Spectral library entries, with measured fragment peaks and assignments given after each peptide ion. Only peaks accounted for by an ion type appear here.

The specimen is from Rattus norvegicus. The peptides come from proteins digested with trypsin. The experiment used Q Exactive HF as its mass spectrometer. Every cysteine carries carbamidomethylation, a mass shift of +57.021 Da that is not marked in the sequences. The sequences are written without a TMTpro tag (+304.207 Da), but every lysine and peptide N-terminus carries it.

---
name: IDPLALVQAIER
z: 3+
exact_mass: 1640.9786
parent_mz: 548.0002
MZ: [157.133, 175.119, 185.128, 200.103, 228.134, 243.134, 287.135, 299.171, 304.161, 305.214, 390.303, 400.219, 412.255, 417.245, 418.298, 488.282, 533.325, 598.330, 599.314, 616.341, 630.378, 715.410, 715.466, 743.462, 786.504, 814.498, 828.493, 899.529, 927.583, 1012.614]
I: [7, 22, 5, 4, 5, 2, 6, 4, 7, 4, 6, 3, 3, 10, 16, 29, 100, 14, 14, 59, 86, 54, 12, 43, 5, 74, 35, 44, 11, 3]
annotation: ["internal LA-CO", "y1", "internal LA", "internal QA", "internal VQ", "internal IE", "y2-NH3", "internal VQA", "y2", "whole tag", "a1", "y3-NH3", "internal ALVQ", "y3", "b1", "y4", "b2", "y5-H2O", "y5-NH3", "y5", "b3", "y6", "a4", "b4", "a5", "b5", "y7", "y8", "b6", "y9"]
Certainty: 0.99

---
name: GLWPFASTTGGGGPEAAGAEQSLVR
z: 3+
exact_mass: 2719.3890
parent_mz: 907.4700
MZ: [175.119, 199.108, 217.134, 227.103, 245.128, 284.124, 298.139, 316.166, 362.236, 475.320, 602.362, 633.405, 661.400, 730.457, 731.405, 758.452, 802.442, 859.463, 877.526, 905.521, 930.500, 976.558, 1001.538, 1045.579, 1063.591, 1130.583, 1227.634, 1247.675, 1284.656, 1341.677, 1398.698, 1455.719, 1493.772, 1556.767]
I: [11, 5, 7, 11, 6, 5, 8, 9, 5, 24, 10, 13, 100, 6, 10, 20, 8, 54, 7, 28, 47, 29, 32, 7, 13, 7, 43, 6, 16, 15, 16, 33, 7, 13]
annotation: ["y1", "internal PE-CO", "internal PF-CO", "internal PE", "internal PF", "internal GPE", "internal PEA", "internal PFA", "b1", "b2", "y5", "a3", "b3", "a4", "y6", "b4", "y7", "y8", "a5", "b5", "y9", "b6", "y10", "b7-H2O", "b7", "y11", "y12", "b9-H2O", "y13", "y14", "y15", "y16", "b13", "y17"]
Certainty: 0.99